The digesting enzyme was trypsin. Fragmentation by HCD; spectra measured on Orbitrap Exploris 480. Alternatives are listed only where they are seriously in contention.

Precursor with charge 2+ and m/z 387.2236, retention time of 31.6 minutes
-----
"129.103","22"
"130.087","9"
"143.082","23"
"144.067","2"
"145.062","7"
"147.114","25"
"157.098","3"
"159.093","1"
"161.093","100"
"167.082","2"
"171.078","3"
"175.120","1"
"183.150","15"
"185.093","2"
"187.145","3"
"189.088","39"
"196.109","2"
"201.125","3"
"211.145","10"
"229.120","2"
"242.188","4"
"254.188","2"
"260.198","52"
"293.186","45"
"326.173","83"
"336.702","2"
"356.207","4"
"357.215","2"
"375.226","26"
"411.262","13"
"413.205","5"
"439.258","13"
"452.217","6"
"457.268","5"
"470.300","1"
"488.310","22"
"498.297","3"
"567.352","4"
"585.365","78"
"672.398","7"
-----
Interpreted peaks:
161.093  a2
326.173  internal PLD
585.365  y5
260.198  y2
293.186  y5++
189.088  b2
375.226  y3
147.114  y1
129.103  y1-H2O
488.310  y4
183.150  internal PL-CO
439.258  internal PLDL
211.145  internal PL
130.087  y1-NH3
672.398  y6
413.205  internal SPLD
242.188  y2-H2O
567.352  y5-H2O
171.078  b2-H2O
157.098  internal SP-CO
201.125  internal LD-CO
229.120  internal LD
357.215  y3-H2O
185.093  internal SP
336.702  y6++
167.082  internal SP-H2O
470.300  y4-H2O
Leading candidate: TSPLDLK
Match probability: 99%
PTMs: none
Molecular formula: C34H60N8O12
Backbone bonds with an ion: 6 of 6
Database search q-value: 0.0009